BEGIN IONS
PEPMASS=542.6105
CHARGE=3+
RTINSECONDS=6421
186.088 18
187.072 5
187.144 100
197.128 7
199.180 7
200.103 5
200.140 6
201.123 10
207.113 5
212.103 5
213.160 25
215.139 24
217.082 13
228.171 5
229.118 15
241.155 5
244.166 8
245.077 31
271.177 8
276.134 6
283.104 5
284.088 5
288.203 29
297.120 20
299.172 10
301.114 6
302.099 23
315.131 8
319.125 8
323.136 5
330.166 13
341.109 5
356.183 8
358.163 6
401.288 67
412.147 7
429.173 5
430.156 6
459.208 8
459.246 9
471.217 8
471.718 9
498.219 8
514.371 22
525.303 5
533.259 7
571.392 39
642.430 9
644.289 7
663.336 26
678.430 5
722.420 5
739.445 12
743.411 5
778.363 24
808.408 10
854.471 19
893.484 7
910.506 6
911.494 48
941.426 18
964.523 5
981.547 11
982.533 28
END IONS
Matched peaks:
mz,ion
186.088,int. GQ
187.072,int. EG
187.144,a2
197.128,b2-H2O
200.103,int. QA
201.123,int. LD-CO
215.139,b2
217.082,int. DE-CO
229.118,int. LD
245.077,int. DE
271.177,y2-NH3
284.088,int. DN(-17.03)A
288.203,y2
297.120,int. EGQ-H2O
302.099,int. DEG
315.131,int. EGQ
330.166,b3
341.109,int. AGDN(-17.03)
358.163,int. LDE
401.288,y3
430.156,int. DEGQ
459.208,b4
498.219,b5-H2O
514.371,y4
571.392,y5
642.430,y6
644.289,b6
722.420,y7-NH3
739.445,y7
854.471,y8
893.484,y9-H2O
911.494,y9
964.523,y10-H2O
982.533,y10
Ranking: {"TLDEGQAGDN(-17.03)AGLLLR": 0.75}

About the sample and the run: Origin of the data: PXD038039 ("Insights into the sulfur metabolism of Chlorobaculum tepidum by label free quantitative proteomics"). The biological material was derived from Chlorobaculum tepidum TLS. Recorded for this sample: material: whole cell lysate; time: 40 hours post incubation. Digested with trypsin. Fragmentation was carried out by HCD.